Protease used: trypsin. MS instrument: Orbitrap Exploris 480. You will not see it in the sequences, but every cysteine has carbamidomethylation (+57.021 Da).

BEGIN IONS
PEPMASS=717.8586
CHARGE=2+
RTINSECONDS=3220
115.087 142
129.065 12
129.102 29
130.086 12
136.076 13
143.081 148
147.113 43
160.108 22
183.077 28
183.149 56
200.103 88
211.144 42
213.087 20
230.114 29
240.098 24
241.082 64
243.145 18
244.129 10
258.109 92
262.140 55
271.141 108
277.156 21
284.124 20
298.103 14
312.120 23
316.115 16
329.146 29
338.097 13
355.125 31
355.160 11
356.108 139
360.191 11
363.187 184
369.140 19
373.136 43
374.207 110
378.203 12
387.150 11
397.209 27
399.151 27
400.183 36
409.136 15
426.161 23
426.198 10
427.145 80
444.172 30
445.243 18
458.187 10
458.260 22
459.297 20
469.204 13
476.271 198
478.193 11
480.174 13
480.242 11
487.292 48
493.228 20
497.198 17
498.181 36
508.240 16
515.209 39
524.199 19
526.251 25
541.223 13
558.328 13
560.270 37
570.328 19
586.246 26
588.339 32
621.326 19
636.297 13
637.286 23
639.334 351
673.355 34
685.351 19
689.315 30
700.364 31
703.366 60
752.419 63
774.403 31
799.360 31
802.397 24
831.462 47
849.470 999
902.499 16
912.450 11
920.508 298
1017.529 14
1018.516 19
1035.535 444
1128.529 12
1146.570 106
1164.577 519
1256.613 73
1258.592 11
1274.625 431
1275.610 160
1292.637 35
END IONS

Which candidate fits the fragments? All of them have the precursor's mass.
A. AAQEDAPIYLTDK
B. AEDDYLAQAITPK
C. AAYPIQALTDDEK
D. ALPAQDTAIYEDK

The peptide is AAQEDAPIYLTDK (A). The b and y ions that match come to 16 for A, 2 for B, 3 for C and 2 for D.

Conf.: 0.99
Peaks accounted for: y1 +K (147.11), y2 +D (262.14), y3 +T (363.19), y4 +L (476.27), y5 +Y (639.33), y6 +I (752.42), y7 +P (849.47), y8 +A (920.51), y9 +D (1035.54), y10 +E (1164.58), y11 +Q (1292.64), b2 +AA (143.08), b3 +Q (271.14), b4 +E (400.18), b5 +D (515.21), b6 +A (586.25), y1-H2O (129.10), y1-NH3 (130.09), y2-H2O (244.13), y4-H2O (458.26), y5-H2O (621.33), y7-H2O (831.46), y8-H2O (902.50), y9-H2O (1017.53), y9-NH3 (1018.52), y10-H2O (1146.57), y11-H2O (1274.63), y11-NH3 (1275.61), b5-H2O (497.20), b5-NH3 (498.18), a2 (115.09), a3 (243.15), PI-CO internal (183.15), AQ internal (200.10), PI internal (211.14), QE-CO internal (230.11), QE-H2O internal (240.10), QE internal (258.11), IY internal (277.16), DAP internal (284.12), EDA-H2O internal (298.10), EDA internal (316.12), AQE internal (329.15), QED-H2O internal (355.13), YLT-H2O internal (360.19), QED internal (373.14), PIY internal (374.21), YLT internal (378.20), DAPI internal (397.21), AQED internal (444.17), APIY internal (445.24), PIYL internal (487.29), YLTD internal (493.23), PIYLT internal (588.34), PIYLTD internal (703.37), immonium Y (136.08)